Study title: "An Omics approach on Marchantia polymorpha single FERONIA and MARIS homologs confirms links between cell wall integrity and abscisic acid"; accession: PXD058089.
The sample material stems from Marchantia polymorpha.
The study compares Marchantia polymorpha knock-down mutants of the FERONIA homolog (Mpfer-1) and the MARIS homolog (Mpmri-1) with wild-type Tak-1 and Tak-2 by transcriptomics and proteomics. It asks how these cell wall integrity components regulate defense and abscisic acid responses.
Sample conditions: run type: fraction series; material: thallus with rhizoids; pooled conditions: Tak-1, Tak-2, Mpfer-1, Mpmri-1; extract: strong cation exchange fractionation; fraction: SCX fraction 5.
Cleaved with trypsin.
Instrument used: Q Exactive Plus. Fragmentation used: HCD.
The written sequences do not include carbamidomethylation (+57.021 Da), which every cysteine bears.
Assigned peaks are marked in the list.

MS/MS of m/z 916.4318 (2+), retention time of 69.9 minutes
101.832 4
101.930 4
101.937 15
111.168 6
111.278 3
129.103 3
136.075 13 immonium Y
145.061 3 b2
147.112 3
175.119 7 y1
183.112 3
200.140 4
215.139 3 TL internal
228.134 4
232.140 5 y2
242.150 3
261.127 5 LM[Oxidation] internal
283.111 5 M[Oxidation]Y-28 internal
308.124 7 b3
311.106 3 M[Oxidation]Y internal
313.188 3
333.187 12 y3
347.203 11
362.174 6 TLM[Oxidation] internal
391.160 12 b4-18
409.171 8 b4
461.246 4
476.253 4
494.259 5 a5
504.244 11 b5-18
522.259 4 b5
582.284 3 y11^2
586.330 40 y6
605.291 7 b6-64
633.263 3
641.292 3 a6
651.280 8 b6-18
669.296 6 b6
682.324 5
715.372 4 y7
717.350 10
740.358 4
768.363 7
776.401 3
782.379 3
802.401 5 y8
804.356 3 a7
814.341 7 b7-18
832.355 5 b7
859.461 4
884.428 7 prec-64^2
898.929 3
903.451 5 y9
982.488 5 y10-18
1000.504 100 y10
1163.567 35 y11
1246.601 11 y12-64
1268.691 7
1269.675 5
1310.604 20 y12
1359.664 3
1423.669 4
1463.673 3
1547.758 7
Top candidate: SGYTLM[Oxidation]YPTSEPGVTGR, 0.99
Intensity explained: 73%; Bonds covered: 13 of 16; Taxon: Marchantia polymorpha; Order not shown by the fragments: S1-G2, P12-V14